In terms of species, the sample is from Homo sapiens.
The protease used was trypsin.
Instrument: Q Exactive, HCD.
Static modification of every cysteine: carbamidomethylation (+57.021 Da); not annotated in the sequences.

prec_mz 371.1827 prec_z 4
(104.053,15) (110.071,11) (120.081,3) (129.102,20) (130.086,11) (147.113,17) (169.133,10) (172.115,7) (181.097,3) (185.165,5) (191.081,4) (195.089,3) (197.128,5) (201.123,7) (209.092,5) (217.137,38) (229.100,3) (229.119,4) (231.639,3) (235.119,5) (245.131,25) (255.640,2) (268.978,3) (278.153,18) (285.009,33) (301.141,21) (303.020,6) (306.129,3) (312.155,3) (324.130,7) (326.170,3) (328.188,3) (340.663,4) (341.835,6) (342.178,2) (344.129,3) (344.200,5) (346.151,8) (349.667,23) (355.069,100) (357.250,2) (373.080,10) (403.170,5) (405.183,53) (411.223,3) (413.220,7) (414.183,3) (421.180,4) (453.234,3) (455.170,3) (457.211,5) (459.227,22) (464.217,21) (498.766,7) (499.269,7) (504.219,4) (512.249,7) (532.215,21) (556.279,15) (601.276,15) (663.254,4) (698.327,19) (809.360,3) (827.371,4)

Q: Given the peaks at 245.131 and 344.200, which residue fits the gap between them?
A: For a gap of 99.069, the match is valine (V), with residue mass 99.068.

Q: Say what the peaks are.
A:
y1 +K	147.11
y2 +M	278.15
y4 +GE	464.22
y5 +H	601.28
y5++	301.14
y6 +P	698.33
y6++	349.67
y7 +E	827.37
y9++ +PV	512.25
y9+++	341.84
b2 +MI	245.13
b3 +V	344.20
b4 +D	459.23
b5 +P	556.28
y1-H2O	129.10
y1-NH3	130.09
y6-H2O++	340.66
y7-H2O	809.36
y7-H2O++	405.18
a2	217.14
PV-CO internal	169.13
HG internal	195.09
PV internal	197.13
VE-CO internal	201.12
VE internal	229.12
PH internal	235.12
VDP internal	312.16
HGE internal	324.13
PVE internal	326.17
IVD internal	328.19
VDPV internal	411.22
EPHG internal	421.18
HGEM internal	455.17
immonium M	104.05
immonium H	110.07

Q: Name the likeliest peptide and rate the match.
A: MIVDPVEPHGEMK (near certain)